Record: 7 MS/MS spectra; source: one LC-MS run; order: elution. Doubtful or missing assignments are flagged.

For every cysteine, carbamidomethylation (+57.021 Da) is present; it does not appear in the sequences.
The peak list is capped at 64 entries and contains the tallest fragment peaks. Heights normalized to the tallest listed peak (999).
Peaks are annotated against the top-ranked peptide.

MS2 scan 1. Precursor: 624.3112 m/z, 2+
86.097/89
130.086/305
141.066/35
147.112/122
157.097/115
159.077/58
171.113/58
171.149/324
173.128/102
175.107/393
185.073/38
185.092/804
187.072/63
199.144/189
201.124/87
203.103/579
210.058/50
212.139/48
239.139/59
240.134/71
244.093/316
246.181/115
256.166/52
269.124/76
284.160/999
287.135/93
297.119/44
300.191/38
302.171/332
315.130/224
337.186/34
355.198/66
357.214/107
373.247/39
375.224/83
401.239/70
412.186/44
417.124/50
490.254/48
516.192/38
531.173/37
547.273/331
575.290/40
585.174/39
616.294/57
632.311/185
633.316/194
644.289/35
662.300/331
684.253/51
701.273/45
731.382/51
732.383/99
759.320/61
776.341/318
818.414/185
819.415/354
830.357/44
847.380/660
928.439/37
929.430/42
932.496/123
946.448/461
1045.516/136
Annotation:
y1	147.112
y2	246.181
y3	375.224
y4	490.254
y5	547.273
y6	662.300
y7	776.341
y8	847.380
y9	946.448
y10	1045.516
b2	203.103
b3	302.171
b4	401.239
y1-NH3	130.086
y3-H2O	357.214
y6-H2O	644.289
y7-NH3	759.320
y8-NH3	830.357
y9-H2O	928.439
y9-NH3	929.430
b2-H2O	185.092
b3-H2O	284.160
a2	175.107
a4	373.247
int. VA	171.113
int. VV-CO	171.149
int. TV-CO	173.128
int. VV	199.144
int. TV	201.124
int. TVV	300.191
int. N(deam)GDE	417.124
Top hit: TTVVANN(deam)GDEVK
Est. probability: 0.99

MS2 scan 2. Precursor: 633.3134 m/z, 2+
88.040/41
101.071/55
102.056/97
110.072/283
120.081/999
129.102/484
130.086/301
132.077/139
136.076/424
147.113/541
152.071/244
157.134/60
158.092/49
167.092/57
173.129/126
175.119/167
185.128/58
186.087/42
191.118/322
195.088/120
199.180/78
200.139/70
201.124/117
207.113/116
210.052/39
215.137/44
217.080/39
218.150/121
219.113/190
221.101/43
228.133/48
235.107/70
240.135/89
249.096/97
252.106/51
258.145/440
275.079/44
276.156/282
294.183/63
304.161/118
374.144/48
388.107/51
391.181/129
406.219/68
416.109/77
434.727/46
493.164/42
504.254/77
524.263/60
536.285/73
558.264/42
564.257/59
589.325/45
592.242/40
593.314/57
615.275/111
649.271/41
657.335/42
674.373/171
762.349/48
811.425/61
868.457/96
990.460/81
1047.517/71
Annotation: nothing assigned
Top hit: not identified

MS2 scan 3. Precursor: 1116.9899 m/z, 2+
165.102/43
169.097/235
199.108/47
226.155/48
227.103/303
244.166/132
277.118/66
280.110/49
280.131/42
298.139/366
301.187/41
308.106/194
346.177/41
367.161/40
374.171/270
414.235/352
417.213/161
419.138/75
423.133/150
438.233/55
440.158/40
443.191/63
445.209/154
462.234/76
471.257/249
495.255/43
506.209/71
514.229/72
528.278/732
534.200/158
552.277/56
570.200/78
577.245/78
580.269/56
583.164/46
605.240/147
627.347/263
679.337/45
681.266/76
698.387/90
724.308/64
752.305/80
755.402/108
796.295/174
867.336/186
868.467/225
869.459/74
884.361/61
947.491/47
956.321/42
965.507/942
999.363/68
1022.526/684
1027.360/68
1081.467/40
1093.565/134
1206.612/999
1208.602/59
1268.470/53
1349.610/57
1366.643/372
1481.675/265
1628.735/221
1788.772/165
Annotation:
y2	244.166
y3	301.187
y4	414.235
y5	471.257
y6	528.278
y7	627.347
y8	698.387
y9	755.402
y11	965.507
y12	1022.526
y13	1093.565
y14	1206.612
y15	1366.643
y16	1481.675
y17	1628.735
y18	1788.772
y21++	1081.467
b2	169.097
b3	298.139
b4	445.209
b5	605.240
b6	752.305
b7	867.336
b8	1027.360
b11	1268.470
y2-H2O	226.155
y15-NH3	1349.610
b3-H2O	280.131
a4	417.213
a5	577.245
a6	724.308
int. PE-CO	199.108
int. PE	227.103
int. EF	277.118
int. FC-CO	280.110
int. FC	308.106
int. PEF	374.171
int. CFD	423.133
int. PP(ox)GAV	438.233
int. PP(ox)GAVG	495.255
int. PEFC	534.200
int. FCFD	570.200
int. CFDC	583.164
int. PEFCF	681.266
int. PEFCFD	796.295
Top hit: APEFCFDCP(ox)AGPP(ox)GAVGGP(ox)GPK
Est. probability: 0.75

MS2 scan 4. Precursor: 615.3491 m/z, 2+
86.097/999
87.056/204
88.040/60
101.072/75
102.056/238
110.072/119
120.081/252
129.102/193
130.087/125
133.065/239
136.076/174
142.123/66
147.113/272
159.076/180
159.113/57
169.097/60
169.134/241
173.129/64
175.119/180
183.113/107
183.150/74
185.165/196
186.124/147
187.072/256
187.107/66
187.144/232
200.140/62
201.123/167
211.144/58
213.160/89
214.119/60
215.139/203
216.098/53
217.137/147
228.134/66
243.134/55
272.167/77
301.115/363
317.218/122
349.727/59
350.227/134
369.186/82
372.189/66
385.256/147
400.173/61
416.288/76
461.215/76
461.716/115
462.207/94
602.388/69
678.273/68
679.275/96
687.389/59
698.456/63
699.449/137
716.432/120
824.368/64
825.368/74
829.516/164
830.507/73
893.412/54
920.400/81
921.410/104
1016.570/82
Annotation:
y1	147.113
y3	317.218
y4	416.288
y6	602.388
y7	716.432
y8	829.516
b2	187.072
b3	301.115
y1-H2O	129.102
y1-NH3	130.087
a1	88.040
a2	159.076
L/I immonium	86.097
N immonium	87.056
Top hit: DANVLNSVVAVK as its M+1 isotope
Est. probability: 0.99

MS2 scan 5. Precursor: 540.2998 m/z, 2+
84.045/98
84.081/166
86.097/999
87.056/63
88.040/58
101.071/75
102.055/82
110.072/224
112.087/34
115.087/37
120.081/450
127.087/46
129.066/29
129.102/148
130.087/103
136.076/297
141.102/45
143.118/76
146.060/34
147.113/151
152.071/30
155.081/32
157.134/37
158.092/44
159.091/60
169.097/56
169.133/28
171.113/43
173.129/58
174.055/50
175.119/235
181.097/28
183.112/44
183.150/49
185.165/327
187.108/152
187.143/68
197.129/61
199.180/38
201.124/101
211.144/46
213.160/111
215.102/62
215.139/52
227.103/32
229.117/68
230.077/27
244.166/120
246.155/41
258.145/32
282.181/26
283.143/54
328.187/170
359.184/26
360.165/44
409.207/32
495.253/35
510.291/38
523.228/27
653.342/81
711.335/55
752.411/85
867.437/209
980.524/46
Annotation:
y1	175.119
y4	653.342
y5	752.411
y6	867.437
y7	980.524
b2	213.160
b3	328.187
y1-NH3	158.092
y2-H2O	359.184
y2-NH3	360.165
y3-NH3	523.228
a2	185.165
int. DV-CO	187.108
int. LD-CO	201.124
int. DV	215.102
int. LD	229.117
L/I immonium	86.097
D immonium	88.040
R-NH3 immonium	112.087
Y immonium	136.076
W immonium	159.091
Top hit: VLDVIYW(ox)R
Est. probability: 0.75

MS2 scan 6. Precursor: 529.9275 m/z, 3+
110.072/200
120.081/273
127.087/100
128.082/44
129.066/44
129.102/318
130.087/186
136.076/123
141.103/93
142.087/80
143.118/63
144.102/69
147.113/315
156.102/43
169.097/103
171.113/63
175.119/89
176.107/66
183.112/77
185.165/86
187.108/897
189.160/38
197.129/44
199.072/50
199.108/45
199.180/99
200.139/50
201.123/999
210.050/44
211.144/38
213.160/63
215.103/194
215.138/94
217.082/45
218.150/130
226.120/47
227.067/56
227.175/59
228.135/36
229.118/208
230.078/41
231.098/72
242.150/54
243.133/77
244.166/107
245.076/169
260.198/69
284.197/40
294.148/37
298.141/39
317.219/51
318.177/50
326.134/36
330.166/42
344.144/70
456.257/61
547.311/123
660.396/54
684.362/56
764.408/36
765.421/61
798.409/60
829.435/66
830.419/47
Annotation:
y1	147.113
y2	218.150
y3++	183.112
b2	215.103
b3	344.144
y1-H2O	129.102
y1-NH3	130.087
y2-H2O	200.139
y2-NH3	201.123
b3-H2O	326.134
a2	187.108
int. VL-CO	185.165
int. VL	213.160
int. LE-CO	215.138
int. ED-CO	217.082
int. ED-H2O	227.067
int. VE	229.118
int. LE	243.133
int. ED	245.076
H immonium	110.072
F immonium	120.081
Top hit: DVEDVLEAAH(ox)QFAK
Est. probability: 0.30

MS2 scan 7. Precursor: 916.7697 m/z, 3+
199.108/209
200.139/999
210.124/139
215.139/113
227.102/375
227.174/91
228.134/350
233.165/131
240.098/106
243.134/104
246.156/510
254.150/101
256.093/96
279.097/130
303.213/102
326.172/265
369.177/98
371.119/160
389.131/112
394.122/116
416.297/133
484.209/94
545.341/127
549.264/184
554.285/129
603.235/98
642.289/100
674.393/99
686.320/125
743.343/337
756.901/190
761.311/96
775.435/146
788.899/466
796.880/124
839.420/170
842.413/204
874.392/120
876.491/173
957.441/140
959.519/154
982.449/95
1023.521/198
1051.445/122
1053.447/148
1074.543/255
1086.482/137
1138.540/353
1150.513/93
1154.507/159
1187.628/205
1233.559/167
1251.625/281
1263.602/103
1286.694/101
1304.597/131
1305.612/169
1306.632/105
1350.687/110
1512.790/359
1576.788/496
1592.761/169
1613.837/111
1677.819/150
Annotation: nothing assigned
Top hit: unassigned

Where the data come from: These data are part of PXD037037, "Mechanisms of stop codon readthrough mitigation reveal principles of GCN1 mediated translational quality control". The study's record names Caenorhabditis elegans and Homo sapiens. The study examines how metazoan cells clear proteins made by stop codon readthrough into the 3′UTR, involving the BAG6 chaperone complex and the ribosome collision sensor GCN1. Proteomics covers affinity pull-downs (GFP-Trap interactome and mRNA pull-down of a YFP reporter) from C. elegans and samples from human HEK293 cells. Proteolytic enzyme: trypsin. Instrument: Q Exactive HF; fragmentation: HCD.